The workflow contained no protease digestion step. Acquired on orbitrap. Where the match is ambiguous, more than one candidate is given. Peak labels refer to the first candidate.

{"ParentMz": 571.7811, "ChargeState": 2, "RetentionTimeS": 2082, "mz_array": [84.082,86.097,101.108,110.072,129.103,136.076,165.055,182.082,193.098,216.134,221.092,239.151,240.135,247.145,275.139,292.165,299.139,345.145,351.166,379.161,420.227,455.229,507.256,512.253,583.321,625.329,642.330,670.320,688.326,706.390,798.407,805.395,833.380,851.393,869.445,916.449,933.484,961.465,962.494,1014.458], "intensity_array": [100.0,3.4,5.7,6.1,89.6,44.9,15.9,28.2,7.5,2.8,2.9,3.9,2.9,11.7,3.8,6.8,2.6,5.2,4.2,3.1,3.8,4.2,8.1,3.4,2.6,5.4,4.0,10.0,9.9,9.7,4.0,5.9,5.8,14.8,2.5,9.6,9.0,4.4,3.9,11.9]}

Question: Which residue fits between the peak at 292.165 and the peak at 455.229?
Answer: Subtraction gives 163.064, which matches the residue mass of tyrosine (Y) (163.063).

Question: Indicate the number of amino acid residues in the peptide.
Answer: 9 residues in total.

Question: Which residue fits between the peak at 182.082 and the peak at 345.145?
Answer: Difference 163.063, in line with tyrosine (Y) (residue mass 163.063).

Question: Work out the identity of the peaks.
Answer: 182.082 y1 +Y | 345.145 y2 +Y | 688.326 y6 | 851.393 y7 +Y | 1014.458 y8 +Y | 292.165 b2 +KY | 455.229 b3 +Y | 583.321 b4 +K | 798.407 b7 +GTG | 961.465 b8 +Y | 670.320 y6-18 | 833.380 y7-18 | 275.139 b2-17 | 101.108 a1 | 933.484 a8 | 379.161 internal-GTGY | 512.253 internal-YYKG | 84.082 immonium K-17 | 136.076 immonium Y

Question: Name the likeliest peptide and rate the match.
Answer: KYYKGTGYY 99%

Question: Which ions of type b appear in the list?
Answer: b2, b3, b4, b7 and b8.

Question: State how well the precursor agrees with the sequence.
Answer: The m/z calculates to 571.7795, so the error is +2.8 ppm.